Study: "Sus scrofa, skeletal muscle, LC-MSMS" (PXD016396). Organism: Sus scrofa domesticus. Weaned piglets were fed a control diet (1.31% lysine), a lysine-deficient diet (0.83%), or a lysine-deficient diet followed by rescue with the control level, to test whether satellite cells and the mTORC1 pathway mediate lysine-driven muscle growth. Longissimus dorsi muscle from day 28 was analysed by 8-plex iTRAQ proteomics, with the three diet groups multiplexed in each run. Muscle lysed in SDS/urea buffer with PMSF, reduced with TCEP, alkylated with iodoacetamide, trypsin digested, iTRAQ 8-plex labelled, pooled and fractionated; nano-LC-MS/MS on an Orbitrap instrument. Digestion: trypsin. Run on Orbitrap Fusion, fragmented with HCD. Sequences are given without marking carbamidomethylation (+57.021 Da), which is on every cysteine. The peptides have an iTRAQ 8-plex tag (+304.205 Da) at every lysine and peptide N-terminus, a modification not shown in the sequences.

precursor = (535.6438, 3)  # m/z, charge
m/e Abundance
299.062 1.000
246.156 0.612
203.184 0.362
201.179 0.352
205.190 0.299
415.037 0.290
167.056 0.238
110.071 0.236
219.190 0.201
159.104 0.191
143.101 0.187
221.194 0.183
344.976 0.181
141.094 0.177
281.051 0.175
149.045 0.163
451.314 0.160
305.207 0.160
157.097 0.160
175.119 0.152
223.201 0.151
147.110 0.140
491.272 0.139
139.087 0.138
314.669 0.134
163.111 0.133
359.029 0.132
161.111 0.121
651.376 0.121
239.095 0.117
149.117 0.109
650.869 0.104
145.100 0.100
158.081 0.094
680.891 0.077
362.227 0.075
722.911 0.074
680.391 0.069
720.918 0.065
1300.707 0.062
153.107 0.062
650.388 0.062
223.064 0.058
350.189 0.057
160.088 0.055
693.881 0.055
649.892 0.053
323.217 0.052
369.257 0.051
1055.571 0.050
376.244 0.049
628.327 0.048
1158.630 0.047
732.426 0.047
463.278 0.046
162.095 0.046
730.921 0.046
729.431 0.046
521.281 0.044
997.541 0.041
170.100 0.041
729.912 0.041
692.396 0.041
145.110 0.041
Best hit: GEHALKDAR, 99%
Elemental formula: C55[13C]14H117N21[15N]2O20; Theoretical neutral mass: 1603.9256 Da; Precursor mass error: -10.0 ppm; Matched intensity: 19%; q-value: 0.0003; Source protein: Keratin, type II cytoskeletal 2 epidermal (KRT2, P35908); Residues: 431-439; Residues whose order the peaks leave open: L5-D7
Assignments: imm(H) (110.071) | y1 (175.119) | y2 (246.156) | b3++ (314.669) | b4++ (350.189) | b1 (362.227) | a2 (463.278) | b2 (491.272) | b3 (628.327) | b7++ (680.391) | b7++ isotope (680.891)